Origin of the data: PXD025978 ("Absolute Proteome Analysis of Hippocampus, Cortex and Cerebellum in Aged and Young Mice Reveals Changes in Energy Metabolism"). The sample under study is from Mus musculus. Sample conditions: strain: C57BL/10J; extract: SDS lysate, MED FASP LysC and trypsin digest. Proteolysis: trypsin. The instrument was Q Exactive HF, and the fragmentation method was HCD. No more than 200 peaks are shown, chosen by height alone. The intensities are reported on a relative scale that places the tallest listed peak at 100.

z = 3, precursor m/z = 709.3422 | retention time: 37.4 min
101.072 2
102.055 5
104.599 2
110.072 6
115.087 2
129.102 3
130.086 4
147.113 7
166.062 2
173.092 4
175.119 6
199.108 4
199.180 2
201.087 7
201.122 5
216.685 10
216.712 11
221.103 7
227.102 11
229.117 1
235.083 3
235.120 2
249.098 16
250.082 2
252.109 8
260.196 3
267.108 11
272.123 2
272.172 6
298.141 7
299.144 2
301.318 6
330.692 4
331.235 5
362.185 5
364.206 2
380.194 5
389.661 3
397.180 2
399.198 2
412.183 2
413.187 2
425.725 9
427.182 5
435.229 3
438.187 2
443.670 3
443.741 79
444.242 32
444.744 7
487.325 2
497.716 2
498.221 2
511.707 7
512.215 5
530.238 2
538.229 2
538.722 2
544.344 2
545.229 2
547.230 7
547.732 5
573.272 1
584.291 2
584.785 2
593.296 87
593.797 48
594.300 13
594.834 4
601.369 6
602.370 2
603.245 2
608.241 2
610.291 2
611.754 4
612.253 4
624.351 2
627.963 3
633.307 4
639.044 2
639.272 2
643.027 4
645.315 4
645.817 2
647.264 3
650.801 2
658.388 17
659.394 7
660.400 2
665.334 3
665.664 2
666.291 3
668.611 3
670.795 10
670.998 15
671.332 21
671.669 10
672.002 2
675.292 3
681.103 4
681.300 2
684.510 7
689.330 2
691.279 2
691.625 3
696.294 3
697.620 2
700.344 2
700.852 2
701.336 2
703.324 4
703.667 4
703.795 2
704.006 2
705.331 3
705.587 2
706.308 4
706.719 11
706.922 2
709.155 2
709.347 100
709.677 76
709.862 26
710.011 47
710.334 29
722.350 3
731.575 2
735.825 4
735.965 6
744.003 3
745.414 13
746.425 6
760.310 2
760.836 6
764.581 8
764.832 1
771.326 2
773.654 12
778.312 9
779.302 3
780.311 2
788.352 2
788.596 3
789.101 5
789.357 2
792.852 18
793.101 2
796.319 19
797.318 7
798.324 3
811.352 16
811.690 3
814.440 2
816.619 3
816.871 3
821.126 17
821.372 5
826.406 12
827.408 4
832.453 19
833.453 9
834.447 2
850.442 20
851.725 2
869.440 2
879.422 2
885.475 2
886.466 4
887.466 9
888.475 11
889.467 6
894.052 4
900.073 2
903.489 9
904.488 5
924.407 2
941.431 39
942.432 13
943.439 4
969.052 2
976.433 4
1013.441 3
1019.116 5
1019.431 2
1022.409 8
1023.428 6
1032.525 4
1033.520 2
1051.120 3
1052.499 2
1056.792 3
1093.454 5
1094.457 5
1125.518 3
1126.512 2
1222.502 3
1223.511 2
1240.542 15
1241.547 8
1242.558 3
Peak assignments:
ion	m/z
immonium E	102.055
y1	175.119
a2	201.122
b2	229.117
y5^2	330.692
y7-17^2	435.229
y7^2	443.741
y7^2 iso1	444.242
y7^2 iso2	444.744
y10-18^2	584.291
y10-17^2	584.785
y10^2	593.296
y10^2 iso1	593.797
y10^2 iso2	594.300
y16^3	633.307
y17^3	670.998
y17^3 iso1	671.332
y17^3 iso2	671.669
y17^3 iso3	672.002
b7	826.406
b7 iso1	827.408
y7-17	869.440
y7	886.466
b8-17	924.407
b8	941.431
b8 iso1	942.432
b8 iso2	943.439
b10	1125.518
b11	1240.542
b11 iso1	1241.547
b11 iso2	1242.558
Leading candidate: DLPNRTEDPSDPERTVER
Posterior probability: 90%
Runners-up: none close
Error: +0.6 ppm
Share of listed intensity explained: 31%
Bond coverage: 8 of 17
From protein: Ryanodine receptor 2 (Ryr2, E9Q401)
Position in protein: 3532-3549
Order not fixed by the main ion series: P3-E7, P9-S10, P12-E13, R14-E17